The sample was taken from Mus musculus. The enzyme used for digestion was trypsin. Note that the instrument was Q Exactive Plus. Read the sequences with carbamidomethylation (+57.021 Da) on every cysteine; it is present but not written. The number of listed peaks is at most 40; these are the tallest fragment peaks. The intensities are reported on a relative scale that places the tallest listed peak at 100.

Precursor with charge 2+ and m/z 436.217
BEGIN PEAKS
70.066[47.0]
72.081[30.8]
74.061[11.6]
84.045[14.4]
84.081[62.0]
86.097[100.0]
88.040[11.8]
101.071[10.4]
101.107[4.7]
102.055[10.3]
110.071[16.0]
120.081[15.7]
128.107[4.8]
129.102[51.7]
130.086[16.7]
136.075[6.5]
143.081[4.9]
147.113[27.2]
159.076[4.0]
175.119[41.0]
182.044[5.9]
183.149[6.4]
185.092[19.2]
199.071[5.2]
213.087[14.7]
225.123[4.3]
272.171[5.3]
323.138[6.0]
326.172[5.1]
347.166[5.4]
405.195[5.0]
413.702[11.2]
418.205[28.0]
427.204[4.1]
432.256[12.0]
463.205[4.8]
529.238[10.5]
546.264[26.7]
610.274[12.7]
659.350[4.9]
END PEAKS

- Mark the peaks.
  - 175.119: y1
- 347.166: y3
- 418.205: y4
- 546.264: y5
- 659.350: y6
- 213.087: b2
- 326.172: b3
- 529.238: y5-NH3
- 88.040: a1
- 185.092: a2
- 70.066: Imm-P
- 84.045: Imm-Q-NH3
- 86.097: Imm-L/I
- 101.071: Imm-Q

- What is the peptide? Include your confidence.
  DPLQAGDR
P(correct): 99%